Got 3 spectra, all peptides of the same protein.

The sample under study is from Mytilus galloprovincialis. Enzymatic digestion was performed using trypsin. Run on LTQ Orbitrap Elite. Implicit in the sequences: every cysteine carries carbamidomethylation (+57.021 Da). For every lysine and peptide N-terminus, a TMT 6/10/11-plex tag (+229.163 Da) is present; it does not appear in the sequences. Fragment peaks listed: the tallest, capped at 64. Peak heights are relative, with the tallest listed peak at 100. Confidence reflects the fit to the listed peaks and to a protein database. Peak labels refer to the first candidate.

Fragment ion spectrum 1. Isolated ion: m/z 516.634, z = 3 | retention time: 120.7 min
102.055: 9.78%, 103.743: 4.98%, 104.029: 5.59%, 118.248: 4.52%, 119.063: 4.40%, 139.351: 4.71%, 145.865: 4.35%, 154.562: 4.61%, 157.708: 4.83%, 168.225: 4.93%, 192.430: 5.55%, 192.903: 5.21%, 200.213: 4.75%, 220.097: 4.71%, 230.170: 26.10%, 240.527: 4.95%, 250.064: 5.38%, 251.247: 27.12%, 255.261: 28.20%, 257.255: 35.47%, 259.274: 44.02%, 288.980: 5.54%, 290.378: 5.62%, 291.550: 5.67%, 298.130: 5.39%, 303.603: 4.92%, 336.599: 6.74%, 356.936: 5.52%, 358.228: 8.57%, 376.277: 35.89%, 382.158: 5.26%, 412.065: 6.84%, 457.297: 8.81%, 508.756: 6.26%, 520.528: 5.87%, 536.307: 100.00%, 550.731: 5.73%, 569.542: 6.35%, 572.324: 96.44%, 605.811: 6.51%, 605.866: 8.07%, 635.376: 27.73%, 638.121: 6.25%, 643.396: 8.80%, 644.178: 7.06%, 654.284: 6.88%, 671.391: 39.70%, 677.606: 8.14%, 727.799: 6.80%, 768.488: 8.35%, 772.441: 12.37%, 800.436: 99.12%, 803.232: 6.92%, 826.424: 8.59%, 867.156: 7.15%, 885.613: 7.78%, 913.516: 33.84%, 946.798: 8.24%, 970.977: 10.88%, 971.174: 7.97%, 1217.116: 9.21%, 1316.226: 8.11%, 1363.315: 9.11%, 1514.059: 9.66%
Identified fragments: 376.277 (y1), 536.307 (y2), 635.376 (y3), 358.228 (b1), 457.297 (b2), 572.324 (b3), 671.391 (b4), 800.436 (b5), 913.516 (b6), 643.396 (a4), 772.441 (a5), 102.055 (imm E), 230.170 (whole tag)
Candidates:
1) QVDVELVCK 0.99

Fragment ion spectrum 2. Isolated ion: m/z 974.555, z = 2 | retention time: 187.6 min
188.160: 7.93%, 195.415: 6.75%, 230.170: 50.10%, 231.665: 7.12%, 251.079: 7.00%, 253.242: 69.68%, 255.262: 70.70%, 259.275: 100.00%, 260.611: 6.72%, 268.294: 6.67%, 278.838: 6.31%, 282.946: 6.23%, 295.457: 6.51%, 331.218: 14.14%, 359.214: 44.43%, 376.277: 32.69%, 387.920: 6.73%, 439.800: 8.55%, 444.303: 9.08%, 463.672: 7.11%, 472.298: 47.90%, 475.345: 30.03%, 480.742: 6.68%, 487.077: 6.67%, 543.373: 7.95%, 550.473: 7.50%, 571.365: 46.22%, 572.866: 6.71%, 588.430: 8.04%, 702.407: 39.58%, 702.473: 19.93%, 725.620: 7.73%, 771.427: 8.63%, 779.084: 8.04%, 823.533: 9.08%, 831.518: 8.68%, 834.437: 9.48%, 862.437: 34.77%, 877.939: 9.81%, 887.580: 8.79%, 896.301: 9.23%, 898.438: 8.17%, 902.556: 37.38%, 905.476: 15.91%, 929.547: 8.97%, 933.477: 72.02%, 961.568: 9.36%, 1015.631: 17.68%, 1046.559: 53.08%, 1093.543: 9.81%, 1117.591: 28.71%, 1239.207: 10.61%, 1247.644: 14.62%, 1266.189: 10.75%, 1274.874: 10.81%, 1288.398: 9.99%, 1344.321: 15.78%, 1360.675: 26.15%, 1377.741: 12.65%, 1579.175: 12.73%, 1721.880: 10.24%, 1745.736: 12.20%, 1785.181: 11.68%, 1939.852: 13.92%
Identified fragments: 376.277 (y1), 475.345 (y2), 588.430 (y3), 702.473 (y4), 831.518 (y5), 902.556 (y6), 1015.631 (y7), 1377.741 (y10), 359.214 (b1), 472.298 (b2), 571.365 (b3), 702.407 (b4), 862.437 (b5), 933.477 (b6), 1046.559 (b7), 1117.591 (b8), 1360.675 (b10), 331.218 (a1), 444.303 (a2), 543.373 (a3), 905.476 (a6), 230.170 (whole tag)
Candidates:
1) ELVMCAIAENIVK 0.99

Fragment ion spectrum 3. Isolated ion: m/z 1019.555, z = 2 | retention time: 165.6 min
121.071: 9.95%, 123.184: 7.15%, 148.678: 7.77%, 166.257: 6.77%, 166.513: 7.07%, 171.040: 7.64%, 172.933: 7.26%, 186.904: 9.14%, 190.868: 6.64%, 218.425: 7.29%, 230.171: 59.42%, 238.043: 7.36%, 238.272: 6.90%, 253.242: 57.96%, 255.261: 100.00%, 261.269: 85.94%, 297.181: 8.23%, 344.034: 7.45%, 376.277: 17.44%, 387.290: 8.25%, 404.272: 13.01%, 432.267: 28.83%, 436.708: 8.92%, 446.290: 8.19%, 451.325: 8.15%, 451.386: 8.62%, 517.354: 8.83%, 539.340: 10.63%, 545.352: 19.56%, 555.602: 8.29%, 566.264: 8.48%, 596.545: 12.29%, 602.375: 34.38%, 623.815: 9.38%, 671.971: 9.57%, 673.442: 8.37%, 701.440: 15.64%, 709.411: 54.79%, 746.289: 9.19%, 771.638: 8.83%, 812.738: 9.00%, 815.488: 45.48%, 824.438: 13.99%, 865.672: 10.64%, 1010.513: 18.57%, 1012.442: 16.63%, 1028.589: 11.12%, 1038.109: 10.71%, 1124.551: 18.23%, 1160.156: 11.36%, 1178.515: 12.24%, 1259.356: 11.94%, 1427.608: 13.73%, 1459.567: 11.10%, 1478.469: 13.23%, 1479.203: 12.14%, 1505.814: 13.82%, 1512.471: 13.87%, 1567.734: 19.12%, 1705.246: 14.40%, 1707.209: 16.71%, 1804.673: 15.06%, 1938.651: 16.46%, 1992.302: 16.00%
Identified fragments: 376.277 (y1), 709.411 (y4), 824.438 (y5), 1010.513 (y6), 1124.551 (y7), 432.267 (b2), 545.352 (b3), 602.375 (b4), 701.440 (b5), 815.488 (b6), 1028.589 (b8), 404.272 (a2), 517.354 (a3), 230.171 (whole tag)
Candidates:
1) TTIGVNVNWDGFEK 0.99

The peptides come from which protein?
Fibrillin 1 (MGAL_10B036187, A0A8B6GUZ8).

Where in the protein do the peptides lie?
TTIGVNVNWDGFEK (606-619), ELVMCAIAENIVK (750-762), QVDVELVCK (1338-1346).

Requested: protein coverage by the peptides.
A total of 36 of 1369 residues (3%).